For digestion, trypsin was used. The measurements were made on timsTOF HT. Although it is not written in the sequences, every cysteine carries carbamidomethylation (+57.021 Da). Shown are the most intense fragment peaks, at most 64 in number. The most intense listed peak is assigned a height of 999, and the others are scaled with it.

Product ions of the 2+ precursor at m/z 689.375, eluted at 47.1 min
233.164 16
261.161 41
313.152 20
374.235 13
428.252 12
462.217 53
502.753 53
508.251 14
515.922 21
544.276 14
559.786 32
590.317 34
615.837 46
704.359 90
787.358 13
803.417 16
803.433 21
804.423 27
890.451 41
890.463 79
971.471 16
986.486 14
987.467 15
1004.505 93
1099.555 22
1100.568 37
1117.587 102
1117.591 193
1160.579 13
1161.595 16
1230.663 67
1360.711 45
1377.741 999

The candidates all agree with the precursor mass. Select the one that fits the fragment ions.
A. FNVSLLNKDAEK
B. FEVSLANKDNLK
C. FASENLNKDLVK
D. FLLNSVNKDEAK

Option D. b and y ions with a match: 5 for A, 6 for B, 2 for C and 12 for D.

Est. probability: 99%
Annotated peaks: p (1377.74); y(10) (1117.59); y(9) (1004.51); y(6) (704.36); y(8) (890.46); y(11) (1230.66); y(4) (462.22); y(9)^2 (502.75); y(11)^2 (615.84); b(2) (261.16); y(10)-17 (1100.57); y(5) (590.32); y(10)-18 (1099.56); y(7) (803.43); a(2) (233.16); y(9)-17 (987.47); y(9)-18 (986.49); b(10) (1160.58); int LLNS (428.25)